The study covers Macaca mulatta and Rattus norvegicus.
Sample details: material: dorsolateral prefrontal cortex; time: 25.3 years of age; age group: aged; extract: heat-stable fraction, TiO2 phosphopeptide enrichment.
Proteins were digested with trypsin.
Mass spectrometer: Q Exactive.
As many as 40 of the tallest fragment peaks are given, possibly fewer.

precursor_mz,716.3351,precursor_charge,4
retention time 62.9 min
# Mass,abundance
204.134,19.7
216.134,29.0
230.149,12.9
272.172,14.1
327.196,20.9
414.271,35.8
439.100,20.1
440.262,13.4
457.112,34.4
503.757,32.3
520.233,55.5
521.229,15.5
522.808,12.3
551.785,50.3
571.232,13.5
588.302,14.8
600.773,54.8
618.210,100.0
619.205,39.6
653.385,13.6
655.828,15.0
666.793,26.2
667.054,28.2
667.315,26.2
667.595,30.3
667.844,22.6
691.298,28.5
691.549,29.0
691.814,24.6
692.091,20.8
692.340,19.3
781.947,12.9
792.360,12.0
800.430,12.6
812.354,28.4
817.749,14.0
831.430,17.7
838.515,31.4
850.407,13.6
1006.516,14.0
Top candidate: SKSQQQLHS(ph)PALS(ph)PAHS(ph)PAKQPLGK (prob. 0.75); else SKS(ph)QQQLHSPALS(ph)PAHS(ph)PAKQPLGK (prob. 0.10)
Localization is not certain.
Neutral mass: 2861.311 Da
Fragment assignments under the best match:
y_2: 204.134
y_4: 414.271
y_8: 838.515
y_12++: 655.828
b_2: 216.134
b_7: 800.430
b_9-H3PO4++: 503.757